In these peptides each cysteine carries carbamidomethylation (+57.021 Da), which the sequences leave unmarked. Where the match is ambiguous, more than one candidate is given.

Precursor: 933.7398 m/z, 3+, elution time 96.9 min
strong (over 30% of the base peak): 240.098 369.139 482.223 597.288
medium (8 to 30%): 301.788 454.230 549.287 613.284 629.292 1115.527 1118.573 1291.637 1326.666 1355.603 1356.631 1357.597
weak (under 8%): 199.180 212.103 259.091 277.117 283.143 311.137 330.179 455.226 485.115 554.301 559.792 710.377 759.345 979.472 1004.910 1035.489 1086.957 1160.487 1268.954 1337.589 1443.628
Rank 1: (pyro)-QQELFYFEECSPGSAM(ox)WLPHGMR
Reliability: strong, 90%
Could also be: n/a
Modifications: cyclisation to pyroglutamate on the N-terminus and oxidation on M16
Formula: C125H175N31O37S3
Intensity explained: 61%
Source protein: threonine--tRNA ligase (SMACR_03505, A0A8S8ZFC1)
Species: Sordaria macrospora
Precursor neutral mass: 2798.198 Da
Order taken from the database: Q1-Q2, Y6-W17, P19-R23
Explained peaks: y5 (597.288), y6 (710.377), b2 (240.098), b3 (369.139), b4 (482.223), b5 (629.292), y12-CH4SO (1291.637), a2 (212.103), a4 (454.230), internal EE (259.091), internal FE (277.117), internal FY-CO (283.143), internal FY (311.137)

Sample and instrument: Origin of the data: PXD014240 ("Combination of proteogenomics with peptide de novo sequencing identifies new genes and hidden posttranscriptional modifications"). Sample: Sordaria macrospora. Recorded for this sample: strain: R19027 (wild type); genotype: wild type; genome: PRJNA391581; material: mycelium; time: 7 days; medium: BMM liquid medium; method: trypsin digestion, pH 8. Proteins were proteolysed with trypsin.